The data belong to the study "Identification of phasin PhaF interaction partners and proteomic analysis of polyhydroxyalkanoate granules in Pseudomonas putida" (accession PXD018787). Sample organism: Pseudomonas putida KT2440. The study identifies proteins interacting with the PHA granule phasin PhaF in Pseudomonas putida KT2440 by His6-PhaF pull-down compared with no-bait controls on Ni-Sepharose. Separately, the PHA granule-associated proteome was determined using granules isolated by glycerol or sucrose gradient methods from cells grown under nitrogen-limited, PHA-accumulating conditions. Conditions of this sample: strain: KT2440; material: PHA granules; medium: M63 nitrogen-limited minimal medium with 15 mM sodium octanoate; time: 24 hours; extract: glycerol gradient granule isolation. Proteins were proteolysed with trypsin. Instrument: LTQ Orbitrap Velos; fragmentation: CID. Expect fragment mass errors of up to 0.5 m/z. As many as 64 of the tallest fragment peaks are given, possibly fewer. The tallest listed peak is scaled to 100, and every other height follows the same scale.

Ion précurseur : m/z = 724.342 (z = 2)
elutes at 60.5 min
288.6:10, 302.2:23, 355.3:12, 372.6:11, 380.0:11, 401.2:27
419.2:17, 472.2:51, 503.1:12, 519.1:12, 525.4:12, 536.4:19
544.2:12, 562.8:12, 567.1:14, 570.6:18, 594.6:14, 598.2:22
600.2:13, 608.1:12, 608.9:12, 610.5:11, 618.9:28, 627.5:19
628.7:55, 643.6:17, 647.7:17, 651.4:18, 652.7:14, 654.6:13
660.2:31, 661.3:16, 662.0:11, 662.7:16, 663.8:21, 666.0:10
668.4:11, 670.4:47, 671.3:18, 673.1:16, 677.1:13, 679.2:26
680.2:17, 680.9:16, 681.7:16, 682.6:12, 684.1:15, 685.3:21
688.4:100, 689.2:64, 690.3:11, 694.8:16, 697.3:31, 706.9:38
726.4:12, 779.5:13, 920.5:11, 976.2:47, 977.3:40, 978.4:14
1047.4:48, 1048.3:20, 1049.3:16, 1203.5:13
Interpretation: DDAVAPWFAAAGEK
Assignment confidence: good
Alternative assignments: -
PTMs: none
Calculated monoisotopic mass: 1446.6779 Da
Share of listed intensity explained: 16%
Bond coverage: 3 of 13
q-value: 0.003
Protein match: DUF945 domain-containing protein (PP_1230, Q88NH9)
Observed mass: 1446.669 Da
Peak labels: 976.2 [y_9]; 1047.4 [y_10]; 302.2 [b_3]; 401.2 [b_4]; 472.2 [b_5]; 1048.3 [y_10 iso1]